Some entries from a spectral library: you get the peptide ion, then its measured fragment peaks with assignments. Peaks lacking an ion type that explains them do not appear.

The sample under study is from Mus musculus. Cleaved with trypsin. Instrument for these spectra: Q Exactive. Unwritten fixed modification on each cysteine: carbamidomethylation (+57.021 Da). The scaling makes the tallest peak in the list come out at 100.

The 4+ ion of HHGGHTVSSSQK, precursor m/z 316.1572
- 101.071;9 "Q immonium"
- 110.072;100 "H immonium"
- 129.102;41 "y1-H2O"
- 130.086;14 "y1-NH3"
- 138.066;9 "b2^2"
- 147.076;2 "int SS-CO"
- 147.113;10 "y1"
- 157.061;1 "int SS-H2O"
- 175.071;2 "int SS"
- 176.081;4 "b5^3"
- 195.087;6 "b4^2"
- 198.087;2 "int SQ-H2O"
- 216.098;5 "int SQ"
- 252.108;5 "int HGG"
- 257.160;5 "y2-H2O"
- 258.144;11 "y2-NH3"
- 263.617;25 "b5^2"
- 275.125;13 "b2"
- 305.135;15 "b6-H2O^2"
- 314.140;12 "b6^2"
- 354.670;2 "b7-H2O^2"
- 361.173;2 "a4"
- 362.202;4 "y3"
- 389.167;9 "b4"
- 449.233;2 "y4"
- 526.227;7 "b5"
- 536.270;4 "y5"
Chance of being right: 99%

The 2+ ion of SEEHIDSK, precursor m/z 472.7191
- 101.108;3 "K immonium"
- 102.055;11 "E immonium"
- 110.072;100 "H immonium"
- 129.102;64 "y1-H2O"
- 130.086;25 "y1-NH3"
- 147.113;34 "y1"
- 189.087;52 "a2"
- 216.135;14 "y2-H2O"
- 217.082;26 "b2"
- 217.118;3 "y2-NH3"
- 223.155;34 "int HI-CO"
- 234.145;73 "y2"
- 239.114;3 "int EH-CO"
- 249.098;19 "int EH-H2O"
- 251.150;16 "int HI"
- 267.108;26 "int EH"
- 300.160;2 "y5^2"
- 349.171;19 "y3"
- 362.181;3 "int EHI-H2O"
- 366.178;14 "int HID"
- 378.139;6 "int EEH-H2O"
- 380.192;10 "int EHI"
- 396.150;6 "int EEH"
- 453.211;2 "int HIDS"
- 455.188;13 "a4"
- 462.256;13 "y4"
- 465.172;2 "b4-H2O"
- 483.182;21 "b4"
- 495.223;9 "int EHID"
- 568.272;2 "a5"
- 581.307;3 "y5-H2O"
- 596.268;3 "b5"
- 599.313;12 "y5"
- 710.344;3 "y6-H2O"
- 711.292;12 "b6"
- 728.354;9 "y6"
Chance of being right: 99%